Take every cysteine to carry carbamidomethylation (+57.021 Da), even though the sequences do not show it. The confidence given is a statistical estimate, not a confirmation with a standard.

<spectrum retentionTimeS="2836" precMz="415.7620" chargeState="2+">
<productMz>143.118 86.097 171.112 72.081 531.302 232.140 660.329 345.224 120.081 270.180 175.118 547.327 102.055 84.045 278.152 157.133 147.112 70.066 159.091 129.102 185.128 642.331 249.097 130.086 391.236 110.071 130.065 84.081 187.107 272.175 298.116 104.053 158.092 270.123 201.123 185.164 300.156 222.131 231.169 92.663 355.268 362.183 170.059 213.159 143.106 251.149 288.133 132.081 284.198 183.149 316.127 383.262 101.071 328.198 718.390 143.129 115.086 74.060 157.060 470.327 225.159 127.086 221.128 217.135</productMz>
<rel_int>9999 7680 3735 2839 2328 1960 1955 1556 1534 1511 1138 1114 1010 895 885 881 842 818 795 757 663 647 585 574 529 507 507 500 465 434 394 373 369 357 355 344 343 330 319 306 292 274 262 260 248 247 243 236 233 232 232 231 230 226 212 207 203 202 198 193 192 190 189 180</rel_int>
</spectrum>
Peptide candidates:
* AVIGVLMK (confidence 0.95)
Mods: none; Elemental formula: C38H71N9O9S; Explained intensity: 55%; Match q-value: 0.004; Precursor neutral mass: 829.509 Da; Order not fixed by the main ion series: A1-V2, G4-V5
Annotated peaks:
143.118,a2
86.097,imm L/I
171.112,b2
72.081,imm V
270.180,int(VIG)
547.327,y5
278.152,y2
147.112,y1
129.102,y1-H2O
130.086,y1-NH3
391.236,y3
84.081,imm K-NH3
104.053,imm M
185.164,int(VI-CO)
213.159,int(VI)
284.198,b3
383.262,int(IGVL)

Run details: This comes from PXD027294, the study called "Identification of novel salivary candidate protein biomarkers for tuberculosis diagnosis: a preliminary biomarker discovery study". Origin (species): Homo sapiens. Recorded for this sample: material: saliva. Proteins were digested with trypsin. Fragment spectra were generated by HCD and measured on Q Exactive.